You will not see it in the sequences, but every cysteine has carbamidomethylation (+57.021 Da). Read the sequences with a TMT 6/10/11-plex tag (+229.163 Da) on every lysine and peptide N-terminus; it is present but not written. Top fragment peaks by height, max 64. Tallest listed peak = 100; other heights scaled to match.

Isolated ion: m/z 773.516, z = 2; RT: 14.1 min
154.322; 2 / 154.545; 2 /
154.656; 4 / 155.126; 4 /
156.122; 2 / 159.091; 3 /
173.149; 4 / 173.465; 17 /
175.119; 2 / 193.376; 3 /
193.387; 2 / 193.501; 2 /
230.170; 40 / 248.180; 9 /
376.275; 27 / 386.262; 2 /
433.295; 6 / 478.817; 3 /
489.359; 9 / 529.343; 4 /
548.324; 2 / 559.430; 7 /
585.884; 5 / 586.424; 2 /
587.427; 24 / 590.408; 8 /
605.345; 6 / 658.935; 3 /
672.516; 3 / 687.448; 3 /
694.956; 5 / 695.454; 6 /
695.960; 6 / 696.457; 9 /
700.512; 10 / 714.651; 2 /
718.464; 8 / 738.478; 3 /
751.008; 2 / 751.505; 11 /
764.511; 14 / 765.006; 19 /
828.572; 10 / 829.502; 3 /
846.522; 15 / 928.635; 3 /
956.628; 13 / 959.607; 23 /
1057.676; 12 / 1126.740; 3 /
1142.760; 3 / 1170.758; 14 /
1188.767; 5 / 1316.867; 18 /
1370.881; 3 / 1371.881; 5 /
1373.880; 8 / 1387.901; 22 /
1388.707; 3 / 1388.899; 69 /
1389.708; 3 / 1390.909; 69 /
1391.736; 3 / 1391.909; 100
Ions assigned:
376.275: y1
489.359: y2
590.408: y3
718.464: y4
846.522: y5
959.607: y6
587.427: b1
700.512: b2
828.572: b3
956.628: b4
478.817: b4(2+)
1057.676: b5
529.343: b5(2+)
1170.758: b6
585.884: b6(2+)
829.502: y5-NH3
559.430: a1
672.516: a2
928.635: a4
1142.760: a6
764.511: p-H2O(2+)
765.006: p-NH3(2+)
230.170: intact tag
Sequences that fit:
* KLQQTLK: confident, 99%
Modified residues: only the fixed ones
Chemical formula: C62[13C]12H131N14[15N]3O17
Monoisotopic mass: 1545.0222 Da
Backbone bonds with an ion: 6 of 6
Measured neutral mass: 1545.017 Da

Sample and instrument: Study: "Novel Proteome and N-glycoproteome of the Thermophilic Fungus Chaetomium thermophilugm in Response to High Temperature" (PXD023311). The sample under study is from Thermochaetoides thermophila. Mycelium ground in liquid nitrogen, phenol extraction, trypsin digestion, TMT-10plex labelling, high-pH reversed-phase fractionation; HILIC glycopeptide enrichment with PNGase F deglycosylation; nanoLC-MS/MS data-dependent acquisition on Orbitrap. Conditions of this sample: strain: CGMCC 3.17990; material: mycelium; medium: CCM medium; time: 3 days growth; temperature: 30, 50 and 55 °C mixed in one TMT set; fraction: 13. Proteins were proteolysed with trypsin. Mass spectrometer Q Exactive Plus, fragmentation HCD.